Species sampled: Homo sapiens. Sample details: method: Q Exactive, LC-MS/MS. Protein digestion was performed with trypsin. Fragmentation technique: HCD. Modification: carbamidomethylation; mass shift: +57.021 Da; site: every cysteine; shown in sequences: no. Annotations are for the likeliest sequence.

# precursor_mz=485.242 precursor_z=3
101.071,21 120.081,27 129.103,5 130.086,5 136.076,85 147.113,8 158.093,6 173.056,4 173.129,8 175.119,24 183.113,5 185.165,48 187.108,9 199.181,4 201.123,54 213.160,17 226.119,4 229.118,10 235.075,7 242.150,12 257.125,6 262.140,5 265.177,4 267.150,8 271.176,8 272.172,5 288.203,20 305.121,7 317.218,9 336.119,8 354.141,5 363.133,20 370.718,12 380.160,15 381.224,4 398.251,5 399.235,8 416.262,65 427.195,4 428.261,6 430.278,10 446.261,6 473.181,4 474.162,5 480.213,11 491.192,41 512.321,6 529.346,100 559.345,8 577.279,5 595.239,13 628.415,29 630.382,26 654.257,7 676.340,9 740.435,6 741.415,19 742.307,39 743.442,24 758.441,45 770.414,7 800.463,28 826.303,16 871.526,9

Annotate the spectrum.
| m/z | ion |
|---|---|
| 529.346 | y4 |
| 136.076 | imm Y |
| 416.262 | y3 |
| 185.165 | int(VL-CO) |
| 491.192 | b4 |
| 628.415 | y5 |
| 800.463 | y7 |
| 743.442 | y6 |
| 175.119 | y1 |
| 101.071 | imm Q |
| 288.203 | y2 |
| 363.133 | b3 |
| 213.160 | int(VL) |
| 826.303 | b7 |
| 242.150 | int(LQ) |
| 271.176 | y2-NH3 |
| 336.119 | int(YGD) |
| 399.235 | y3-NH3 |
| 235.075 | b2 |
| 654.257 | b5 |
| 158.093 | y1-NH3 |
| 257.125 | int(QQ) |
| 512.321 | y4-NH3 |
| 398.251 | y3-H2O |
| 474.162 | b4-NH3 |
| 473.181 | b4-H2O |
| 173.056 | int(GD) |
| 265.177 | y4++ |
| 427.195 | b4-CH4SO |

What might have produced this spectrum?
#1 M[Oxidation]SQQYGDVLQIR	firm, 99%

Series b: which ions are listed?
b2, b3, b4, b5 and b7.

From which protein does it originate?
Cytochrome P450 1A1 (CYP1A1, P04798), residues 66 to 77.

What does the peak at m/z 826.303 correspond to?
At m/z 826.303: b7, corresponding to the first 7 residues (MSQQYGD), charge 1+.

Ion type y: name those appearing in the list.
y1, y2, y3, y4, y5, y6 and y7.